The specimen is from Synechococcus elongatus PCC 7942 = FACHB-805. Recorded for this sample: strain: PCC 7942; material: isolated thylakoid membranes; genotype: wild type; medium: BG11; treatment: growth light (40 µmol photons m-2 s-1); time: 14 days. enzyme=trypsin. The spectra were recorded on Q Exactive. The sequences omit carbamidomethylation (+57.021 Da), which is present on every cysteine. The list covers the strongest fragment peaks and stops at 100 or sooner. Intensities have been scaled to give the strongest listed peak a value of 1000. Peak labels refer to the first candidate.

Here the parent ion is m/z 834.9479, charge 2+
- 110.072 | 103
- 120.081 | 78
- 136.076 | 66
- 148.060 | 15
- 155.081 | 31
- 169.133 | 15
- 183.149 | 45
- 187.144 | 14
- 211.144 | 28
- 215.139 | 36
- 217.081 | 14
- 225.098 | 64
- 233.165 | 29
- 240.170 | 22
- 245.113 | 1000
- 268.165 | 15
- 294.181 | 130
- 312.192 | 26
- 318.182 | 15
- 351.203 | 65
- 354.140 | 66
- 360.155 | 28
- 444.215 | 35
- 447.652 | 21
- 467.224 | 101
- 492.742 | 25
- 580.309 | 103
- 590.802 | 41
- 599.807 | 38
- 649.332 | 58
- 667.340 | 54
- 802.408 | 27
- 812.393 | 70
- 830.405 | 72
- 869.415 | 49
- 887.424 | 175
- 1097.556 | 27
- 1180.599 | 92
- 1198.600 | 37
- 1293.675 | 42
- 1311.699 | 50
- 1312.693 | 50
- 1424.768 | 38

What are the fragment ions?
148.060: y1
245.113: y2
225.098: b2
354.140: b3
467.224: b4
580.309: b5
667.340: b6
830.405: b7
887.424: b8
444.215: b8^2+
492.742: b9^2+
1097.556: b10
1198.600: b11
599.807: b11^2+
1311.699: b12
1424.768: b13
649.332: b6-H2O
812.393: b7-H2O
869.415: b8-H2O
1180.599: b11-H2O
590.802: b11-H2O^2+
1293.675: b12-H2O
802.408: a7
155.081: internal GP
183.149: internal PL-CO
187.144: internal LT-CO
211.144: internal PL
215.139: internal LT
217.081: internal SE
268.165: internal GPL
294.181: internal PLT-H2O
312.192: internal PLT
110.072: H immonium
136.076: Y immonium
1312.693: b12 13C

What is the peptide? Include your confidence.
HSEILSYGPLTLIPE
How sure: 99%

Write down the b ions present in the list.
b2, b3, b4, b5, b6, b7, b8, b9, b10, b11, b12 and b13.

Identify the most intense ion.
Peak at m/z 245.113, assigned y2: the last 2 residues (PE), charge 1+.

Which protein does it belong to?
DNA-binding dual master transcriptional regulator RpaA (rpaA, Q31S42), residues 132 to 146.